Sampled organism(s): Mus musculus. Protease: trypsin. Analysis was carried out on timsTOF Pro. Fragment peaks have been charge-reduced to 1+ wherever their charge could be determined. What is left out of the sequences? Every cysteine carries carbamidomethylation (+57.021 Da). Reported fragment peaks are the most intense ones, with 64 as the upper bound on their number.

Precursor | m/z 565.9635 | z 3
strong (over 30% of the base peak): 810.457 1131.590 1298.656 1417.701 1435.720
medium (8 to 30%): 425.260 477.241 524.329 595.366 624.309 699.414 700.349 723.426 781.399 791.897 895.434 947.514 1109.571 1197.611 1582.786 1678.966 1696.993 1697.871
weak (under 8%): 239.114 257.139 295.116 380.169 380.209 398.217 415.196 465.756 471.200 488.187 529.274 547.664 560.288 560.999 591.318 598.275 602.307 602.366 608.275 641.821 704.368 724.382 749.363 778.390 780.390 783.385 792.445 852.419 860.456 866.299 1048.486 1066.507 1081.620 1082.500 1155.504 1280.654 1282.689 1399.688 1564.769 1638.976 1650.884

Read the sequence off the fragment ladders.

The precursor appears at m/z 565.9635 with charge 3+; its neutral mass is 1694.869 Da.

With water plus a proton (19.018) as the starting point, the y ladder from the C-terminus reads:
y? 425.260: +406.242 = an unassigned stretch
y? 524.329: +99.069 = V
y? 595.366: +71.037 = A
y? 723.426: +128.060 = Q
y? 810.457: +87.031 = S
y? 947.514: +137.057 = H
y? 1197.611: +250.097 = a gap that fits S + Y (order open)
y? 1298.656: +101.045 = T
y? 1435.720: +137.064 = H
y? 1582.786: +147.066 = F
Mass difference, last y ion to MH+: 113.09 = L/I

b ions in order from the N-terminus, measured from a proton (1.007):
b? 398.217: +397.210 = an unassigned stretch
b? 749.363: +351.146 = an unassigned stretch

Sequence with mass gaps: LFHT[250.097]HSQAV[406.242]. Each L may be isoleucine.

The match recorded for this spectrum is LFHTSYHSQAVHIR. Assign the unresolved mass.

250.097: SY, 250.095 by calculation
406.242: HIR, 406.244 by calculation
Its calculated mass is 1694.864 Da, and the precursor gives 1694.869.

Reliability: 99%
Matched peaks:
239.114  int HT
380.209  b3-18
398.217  b3
425.260  y3
524.329  y4
560.288  p-17^3
595.366  y5
723.426  y6
749.363  b6
783.385  y13-17^2
791.897  y13^2
792.445  y7-18
810.457  y7
947.514  y8
1197.611  y10
1280.654  y11-18
1298.656  y11
1417.701  y12-18
1435.720  y12
1564.769  y13-18
1582.786  y13